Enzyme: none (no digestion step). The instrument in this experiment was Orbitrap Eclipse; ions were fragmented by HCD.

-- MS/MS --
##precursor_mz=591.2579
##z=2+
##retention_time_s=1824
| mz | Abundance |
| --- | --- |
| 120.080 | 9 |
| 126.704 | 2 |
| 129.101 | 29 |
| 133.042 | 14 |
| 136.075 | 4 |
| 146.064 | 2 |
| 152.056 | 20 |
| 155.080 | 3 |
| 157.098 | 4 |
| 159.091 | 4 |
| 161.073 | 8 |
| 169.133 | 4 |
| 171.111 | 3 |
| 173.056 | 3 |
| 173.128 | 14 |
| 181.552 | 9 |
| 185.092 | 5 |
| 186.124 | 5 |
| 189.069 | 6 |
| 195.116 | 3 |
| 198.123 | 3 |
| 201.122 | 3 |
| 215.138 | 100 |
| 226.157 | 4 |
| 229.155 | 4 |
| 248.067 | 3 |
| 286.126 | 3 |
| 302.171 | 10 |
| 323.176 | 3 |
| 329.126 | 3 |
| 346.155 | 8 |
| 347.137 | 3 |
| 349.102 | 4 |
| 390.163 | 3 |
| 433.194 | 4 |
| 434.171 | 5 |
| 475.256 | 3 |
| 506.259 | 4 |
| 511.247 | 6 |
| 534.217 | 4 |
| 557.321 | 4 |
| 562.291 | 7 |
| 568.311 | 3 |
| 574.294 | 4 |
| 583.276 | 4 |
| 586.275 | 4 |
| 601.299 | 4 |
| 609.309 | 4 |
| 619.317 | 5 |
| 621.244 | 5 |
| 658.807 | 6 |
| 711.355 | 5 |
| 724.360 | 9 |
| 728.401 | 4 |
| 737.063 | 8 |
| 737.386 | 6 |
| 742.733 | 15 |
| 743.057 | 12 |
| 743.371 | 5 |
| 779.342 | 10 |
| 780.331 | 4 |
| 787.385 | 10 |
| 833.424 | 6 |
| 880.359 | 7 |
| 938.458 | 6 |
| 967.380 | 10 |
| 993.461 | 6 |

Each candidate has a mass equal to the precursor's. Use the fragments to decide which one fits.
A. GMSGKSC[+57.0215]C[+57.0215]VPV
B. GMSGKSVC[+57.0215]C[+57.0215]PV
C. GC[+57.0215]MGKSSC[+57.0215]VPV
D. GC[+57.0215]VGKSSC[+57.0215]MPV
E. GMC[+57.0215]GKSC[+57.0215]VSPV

E

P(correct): 99%
Peak identities: [(215.138, "y2"), (302.171, "y3"), (833.424, "y8"), (993.461, "y9"), (189.069, "b2"), (349.102, "b3"), (534.217, "b5"), (621.244, "b6"), (880.359, "b8"), (967.380, "b9"), (161.073, "a2"), (329.126, "SC[+57.0215]V-H2O internal"), (346.155, "C[+57.0215]GK internal"), (347.137, "SC[+57.0215]V internal"), (434.171, "SC[+57.0215]VS internal"), (133.042, "imm. C(cam)")]